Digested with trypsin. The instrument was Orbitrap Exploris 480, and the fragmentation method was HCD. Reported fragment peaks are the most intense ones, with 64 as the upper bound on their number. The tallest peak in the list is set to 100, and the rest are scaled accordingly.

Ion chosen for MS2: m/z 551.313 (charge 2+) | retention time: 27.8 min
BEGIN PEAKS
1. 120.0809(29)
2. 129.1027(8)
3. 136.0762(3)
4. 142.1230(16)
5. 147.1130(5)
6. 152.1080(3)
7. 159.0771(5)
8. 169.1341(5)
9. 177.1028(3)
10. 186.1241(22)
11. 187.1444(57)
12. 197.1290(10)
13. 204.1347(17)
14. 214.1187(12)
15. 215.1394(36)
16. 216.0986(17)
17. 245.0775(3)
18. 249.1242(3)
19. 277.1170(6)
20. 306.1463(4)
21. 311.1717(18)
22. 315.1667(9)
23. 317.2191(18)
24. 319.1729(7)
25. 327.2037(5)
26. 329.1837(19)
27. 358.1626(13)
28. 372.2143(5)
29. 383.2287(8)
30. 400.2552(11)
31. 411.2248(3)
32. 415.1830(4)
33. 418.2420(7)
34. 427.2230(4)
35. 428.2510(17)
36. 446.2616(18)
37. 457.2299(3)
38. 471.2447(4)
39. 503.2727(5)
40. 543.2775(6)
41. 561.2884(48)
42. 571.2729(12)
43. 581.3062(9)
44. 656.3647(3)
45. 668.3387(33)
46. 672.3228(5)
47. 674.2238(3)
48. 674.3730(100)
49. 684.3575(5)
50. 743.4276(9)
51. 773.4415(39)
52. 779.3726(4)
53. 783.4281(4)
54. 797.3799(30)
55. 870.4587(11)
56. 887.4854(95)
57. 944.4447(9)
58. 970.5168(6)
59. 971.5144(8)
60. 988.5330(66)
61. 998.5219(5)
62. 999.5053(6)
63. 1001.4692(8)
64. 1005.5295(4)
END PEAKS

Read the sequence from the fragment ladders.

Precursor (2+) at m/z 551.313: neutral mass 1100.611 Da.

Take water plus a proton (19.018) as the start and read the y series from the C-terminus:
y1 147.1130: +128.0952 = K
y2 204.1347: +57.0217 = G
y3 317.2191: +113.0844 = L/I
y4 446.2616: +129.0425 = E
y5 561.2884: +115.0268 = D
y6 674.3730: +113.0846 = L/I
y7 773.4415: +99.0685 = V
y8 887.4854: +114.0439 = N
y9 988.5330: +101.0476 = T
Beyond the last y ion, up to the whole peptide (MH+): 113.09 = L/I

b series, read from the N-terminus, starting from a proton (1.007):
b2 215.1394: +214.1321 = a gap that could be L/I + T
b3 329.1837: +114.0443 = N
b4 428.2510: +99.0673 = V
b6 656.3647: +228.1137 = a gap that could be D + L/I, or E + V

Match: ITNVIDELGK, calculated mass 1100.608 Da. The ladders do not distinguish L from I.

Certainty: 0.99
Peak identities: y6 = 674.3730; y8 = 887.4854; y9 = 988.5330; a2 = 187.1444; y5 = 561.2884; y7 = 773.4415; b2 = 215.1394; y2-H2O = 186.1241; b3 = 329.1837; y3 = 317.2191; y4 = 446.2616; b3-H2O = 311.1717; TN internal = 216.0986; b4 = 428.2510; y2 = 204.1347; IDE internal = 358.1626; NV internal = 214.1187; y8-NH3 = 870.4587; a4 = 400.2552; b2-H2O = 197.1290; TNV internal = 315.1667; y1-H2O = 129.1027; y9-NH3 = 971.5144; y9-H2O = 970.5168; y5-H2O = 543.2775; y1 = 147.1130; NVI internal = 327.2037; IDEL internal = 471.2447; DELG internal = 415.1830; VIDE internal = 457.2299; b6 = 656.3647; DE internal = 245.0775; b4-NH3 = 411.2248